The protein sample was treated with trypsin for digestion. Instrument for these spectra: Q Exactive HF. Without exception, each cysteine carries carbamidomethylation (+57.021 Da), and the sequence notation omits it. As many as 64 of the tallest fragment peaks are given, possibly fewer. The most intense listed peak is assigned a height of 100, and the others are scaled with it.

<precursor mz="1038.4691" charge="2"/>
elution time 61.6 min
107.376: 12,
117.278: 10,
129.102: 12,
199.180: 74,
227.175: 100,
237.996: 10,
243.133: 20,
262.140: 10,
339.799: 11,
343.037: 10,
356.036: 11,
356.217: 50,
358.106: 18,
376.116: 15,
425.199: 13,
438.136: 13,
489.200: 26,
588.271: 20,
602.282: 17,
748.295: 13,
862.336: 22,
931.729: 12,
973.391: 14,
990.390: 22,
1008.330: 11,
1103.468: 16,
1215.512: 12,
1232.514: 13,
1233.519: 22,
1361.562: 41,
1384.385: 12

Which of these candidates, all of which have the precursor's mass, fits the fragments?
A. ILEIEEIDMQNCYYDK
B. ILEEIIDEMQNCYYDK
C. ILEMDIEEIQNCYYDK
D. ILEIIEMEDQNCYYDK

(C)
How many b and y ions does each candidate match? 8 for A, 8 for B, 12 for C and 8 for D.

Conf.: 0.99
Ion assignments: 129.102 -> y1-H2O, 199.180 -> a2, 227.175 -> b2, 243.133 -> internal LE, 262.140 -> y2, 356.217 -> b3, 358.106 -> internal EMD-H2O, 376.116 -> internal EMD, 425.199 -> y3, 489.200 -> internal LEMD, 588.271 -> y4, 602.282 -> b5, 748.295 -> y5, 862.336 -> y6, 973.391 -> y7-NH3, 990.390 -> y7, 1103.468 -> y8, 1215.512 -> y9-NH3, 1232.514 -> y9, 1361.562 -> y10